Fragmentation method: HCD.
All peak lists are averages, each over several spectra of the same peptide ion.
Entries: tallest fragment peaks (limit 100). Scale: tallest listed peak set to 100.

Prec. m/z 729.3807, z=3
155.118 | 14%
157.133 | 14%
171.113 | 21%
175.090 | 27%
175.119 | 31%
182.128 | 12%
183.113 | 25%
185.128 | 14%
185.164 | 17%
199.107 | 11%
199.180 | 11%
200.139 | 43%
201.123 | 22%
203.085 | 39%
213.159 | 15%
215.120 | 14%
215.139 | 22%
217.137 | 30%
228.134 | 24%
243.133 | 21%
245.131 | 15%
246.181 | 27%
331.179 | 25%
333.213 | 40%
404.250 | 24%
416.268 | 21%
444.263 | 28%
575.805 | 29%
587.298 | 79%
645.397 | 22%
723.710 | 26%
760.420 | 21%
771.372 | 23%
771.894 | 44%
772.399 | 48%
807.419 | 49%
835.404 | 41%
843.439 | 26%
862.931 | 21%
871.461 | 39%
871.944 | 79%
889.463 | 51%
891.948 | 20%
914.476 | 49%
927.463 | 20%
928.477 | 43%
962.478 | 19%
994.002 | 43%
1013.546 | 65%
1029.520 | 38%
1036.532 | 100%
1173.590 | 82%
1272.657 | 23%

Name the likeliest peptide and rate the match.
#1 KAMIEAGAAAVHFEDQLASVK (confidence 0.99)

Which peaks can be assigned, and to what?
int(LA-CO) 157.13 | int(AV) 171.11 | int(AM-CO) 175.09 | b2-H2O+ 182.13 | b2-NH3+ 183.11 | int(LA) 185.13 | b2+ 200.14 | int(AM) 203.09 | int(IE-CO) 215.14 | int(MI-CO) 217.14 | int(IE) 243.13 | int(MI) 245.13 | y2+ 246.18 | b3+ 331.18 | y3+ 333.21 | y4+ 404.25 | a4+ 416.27 | b4+ 444.26 | b12++ 575.81 | y10++ 587.30 | y6+ 645.40 | p-NH3+++ 723.71 | y7+ 760.42 | b15++ 771.37 | y15++ 771.89 | b8+ 772.40 | y16++ 807.42 | b16++ 835.40 | b9+ 843.44 | y17-H2O++ 862.93 | y17++ 871.94 | y8+ 889.46 | b17++ 891.95 | b10+ 914.48 | b18++ 927.46 | y18++ 928.48 | y19++ 994.00 | b11+ 1013.55 | y20++ 1029.52 | y9+ 1036.53 | y10+ 1173.59 | y11+ 1272.66

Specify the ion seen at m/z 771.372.
The annotation at m/z 771.372 is b15++, which stands for the first 15 residues (KAMIEAGAAAVHFED), charge 2+.

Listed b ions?
b2, b3, b4, b8, b9, b10, b11, b12, b15, b16, b17 and b18.

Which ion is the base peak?
That's y9+ at m/z 1036.532, in other words the last 9 residues (FEDQLASVK), charge 1+.

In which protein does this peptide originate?
Isocitrate lyase (aceA, P0A9G6), residues 173 to 193.